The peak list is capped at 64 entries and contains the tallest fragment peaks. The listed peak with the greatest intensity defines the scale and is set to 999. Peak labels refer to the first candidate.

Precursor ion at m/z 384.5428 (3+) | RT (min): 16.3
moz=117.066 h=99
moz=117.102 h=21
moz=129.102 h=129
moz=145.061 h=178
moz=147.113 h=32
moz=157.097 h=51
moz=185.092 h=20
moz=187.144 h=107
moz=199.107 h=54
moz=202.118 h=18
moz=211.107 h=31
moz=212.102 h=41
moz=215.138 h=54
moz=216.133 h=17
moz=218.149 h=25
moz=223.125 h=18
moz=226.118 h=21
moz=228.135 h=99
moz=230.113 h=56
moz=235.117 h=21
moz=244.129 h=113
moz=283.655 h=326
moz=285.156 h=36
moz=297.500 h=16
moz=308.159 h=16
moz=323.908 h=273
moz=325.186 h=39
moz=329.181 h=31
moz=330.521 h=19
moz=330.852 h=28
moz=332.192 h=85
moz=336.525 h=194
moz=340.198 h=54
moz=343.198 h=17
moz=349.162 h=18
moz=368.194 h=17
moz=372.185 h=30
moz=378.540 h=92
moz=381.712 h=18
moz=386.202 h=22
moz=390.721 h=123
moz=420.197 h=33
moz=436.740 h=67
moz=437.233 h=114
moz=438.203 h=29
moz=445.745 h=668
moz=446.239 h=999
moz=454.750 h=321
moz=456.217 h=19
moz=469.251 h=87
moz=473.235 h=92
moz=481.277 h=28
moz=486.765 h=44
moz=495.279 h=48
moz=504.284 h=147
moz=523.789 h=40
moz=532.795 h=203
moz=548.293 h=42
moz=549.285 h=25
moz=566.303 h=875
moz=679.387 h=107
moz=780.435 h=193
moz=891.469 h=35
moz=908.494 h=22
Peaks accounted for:
117.066 → a2
129.102 → y1-H2O
145.061 → b2
147.113 → y1
157.097 → GV internal
187.144 → TL-CO internal
202.118 → QT-CO internal
212.102 → QT-H2O internal
215.138 → TL internal
216.133 → a3
218.149 → y2
226.118 → b3-H2O
228.135 → VQ internal
230.113 → QT internal
235.117 → PH internal
244.129 → b3
283.655 → y5 2+
285.156 → GVQ internal
325.186 → QTL-H2O internal
329.181 → VQT internal
332.192 → y3
336.525 → y9 3+
340.198 → y6 2+
343.198 → QTL internal
349.162 → PHN internal
372.185 → b4
378.540 → p-H2O 3+
381.712 → y7-H2O 2+
386.202 → GVQT internal
390.721 → y7 2+
420.197 → PHNA internal
445.745 → y8-H2O 2+
446.239 → y8-NH3 2+
454.750 → y8 2+
469.251 → y4
473.235 → b5
495.279 → y9-H2O 2+
504.284 → y9 2+
523.789 → y10-H2O 2+
532.795 → y10 2+
566.303 → y5
679.387 → y6
780.435 → y7
891.469 → y8-NH3
908.494 → y8
Sequence: SGVQTLPHNAK
Confidence: 99%
Chemical formula: C49H82N16O16 | Precursor neutral mass: 1150.607 Da

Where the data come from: The sample: run type: standard. MS2 fragmentation method: HCD. The sample consists of synthetic peptides.